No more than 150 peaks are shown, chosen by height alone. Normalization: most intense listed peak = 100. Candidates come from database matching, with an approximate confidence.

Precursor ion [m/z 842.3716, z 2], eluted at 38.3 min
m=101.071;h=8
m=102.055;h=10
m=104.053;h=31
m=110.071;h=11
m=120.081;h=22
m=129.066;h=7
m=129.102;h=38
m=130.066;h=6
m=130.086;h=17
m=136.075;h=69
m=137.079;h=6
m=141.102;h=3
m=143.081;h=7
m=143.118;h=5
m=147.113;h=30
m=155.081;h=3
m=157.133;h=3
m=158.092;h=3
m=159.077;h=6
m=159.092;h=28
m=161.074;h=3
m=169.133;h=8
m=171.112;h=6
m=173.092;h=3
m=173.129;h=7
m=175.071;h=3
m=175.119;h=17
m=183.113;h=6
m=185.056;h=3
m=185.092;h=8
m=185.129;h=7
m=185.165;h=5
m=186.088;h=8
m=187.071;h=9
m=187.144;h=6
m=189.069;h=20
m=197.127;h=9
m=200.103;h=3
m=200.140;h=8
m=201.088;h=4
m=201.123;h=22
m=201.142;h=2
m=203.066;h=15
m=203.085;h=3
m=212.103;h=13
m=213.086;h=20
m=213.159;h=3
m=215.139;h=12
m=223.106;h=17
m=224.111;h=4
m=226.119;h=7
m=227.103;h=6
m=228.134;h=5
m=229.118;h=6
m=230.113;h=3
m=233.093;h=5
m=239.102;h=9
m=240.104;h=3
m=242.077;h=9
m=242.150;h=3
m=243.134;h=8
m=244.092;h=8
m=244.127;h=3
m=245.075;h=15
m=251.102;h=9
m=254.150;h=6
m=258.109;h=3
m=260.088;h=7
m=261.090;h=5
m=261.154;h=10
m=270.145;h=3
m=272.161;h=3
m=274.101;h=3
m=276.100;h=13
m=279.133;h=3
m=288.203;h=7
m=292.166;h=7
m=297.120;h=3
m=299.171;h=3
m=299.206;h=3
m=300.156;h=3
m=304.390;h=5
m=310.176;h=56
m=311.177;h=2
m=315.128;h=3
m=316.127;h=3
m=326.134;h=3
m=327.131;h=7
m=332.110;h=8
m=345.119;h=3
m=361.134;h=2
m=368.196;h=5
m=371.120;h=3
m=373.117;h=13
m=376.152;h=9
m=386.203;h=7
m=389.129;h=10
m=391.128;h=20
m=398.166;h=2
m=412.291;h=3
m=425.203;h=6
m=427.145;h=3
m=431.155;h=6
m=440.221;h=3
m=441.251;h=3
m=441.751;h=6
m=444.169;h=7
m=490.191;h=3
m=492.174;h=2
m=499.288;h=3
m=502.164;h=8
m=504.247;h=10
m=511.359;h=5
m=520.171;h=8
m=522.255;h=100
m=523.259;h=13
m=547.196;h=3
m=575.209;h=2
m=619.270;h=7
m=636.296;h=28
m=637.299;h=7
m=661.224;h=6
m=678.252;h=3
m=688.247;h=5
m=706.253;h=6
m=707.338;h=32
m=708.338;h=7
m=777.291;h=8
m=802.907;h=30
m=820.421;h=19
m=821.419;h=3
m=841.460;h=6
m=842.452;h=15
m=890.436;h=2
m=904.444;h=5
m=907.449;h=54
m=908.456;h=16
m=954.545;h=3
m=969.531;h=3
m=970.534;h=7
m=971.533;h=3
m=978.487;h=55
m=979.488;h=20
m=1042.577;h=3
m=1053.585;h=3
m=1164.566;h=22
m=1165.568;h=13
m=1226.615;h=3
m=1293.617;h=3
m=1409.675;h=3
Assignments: y1 147.11, y2 310.18, y3 425.20, y4 522.26, y5 636.30, y6 707.34, y7 820.42, y8 907.45, y9 978.49, y10 1164.57, y11 1293.62, b2 189.07, b3 276.10, b4 391.13, b5 520.17, b6 706.25, b7 777.29, y1-H2O 129.10, y1-NH3 130.09, y2-H2O 292.17, y4-H2O 504.25, y5-NH3 619.27, b4-H2O 373.12, b5-H2O 502.16, a2 161.07, a5 492.17, a6 678.25, int LA-CO 157.13, int AN-CO 158.09, int AS 159.08, int SL-CO 173.13, int SD-CO 175.07, int SL-H2O 183.11, int SD-H2O 185.06, int PD-CO 185.09, int LA 185.13, int AN 186.09, int SL 201.12, int SD 203.07, int NP 212.10, int PD 213.09, int GSD-H2O 242.08, int DE 245.08, int ASL-H2O 254.15, int GSD 260.09, int ASL 272.16, int LAN 299.17, int EW 316.13, int NPD 327.13, int SDE 332.11, int PDY 376.15, int SLAN 386.20, int GSDE 389.13, int ANPD 398.17, int DEW 431.16, int NPDY 490.19, imm E 102.06, imm M 104.05, imm Y 136.08, imm W 159.09, imm Y iso1 137.08, y2 iso1 311.18, y4 iso1 523.26, y5 iso1 637.30, y6 iso1 708.34, y7 iso1 821.42, y8 iso1 908.46, y9 iso1 979.49, y10 iso1 1165.57
Potential peptides:
1. MGSDEWASLANPDYK (0.99)
Formula: C73H106N18O26S | Explained intensity: 69% | Stretches of unproven order: M1-G2

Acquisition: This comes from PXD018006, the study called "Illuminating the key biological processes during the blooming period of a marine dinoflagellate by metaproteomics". The origin of the sample is Prorocentrum donghaiense. Conditions of this sample: material: cells (field phytoplankton); setting: coastal sea, dinoflagellate bloom area; extract: tryptic peptides, high-pH reversed-phase fraction. Digestion enzyme: trypsin. The mass spectrometer used was Q Exactive HF, with HCD as the fragmentation method.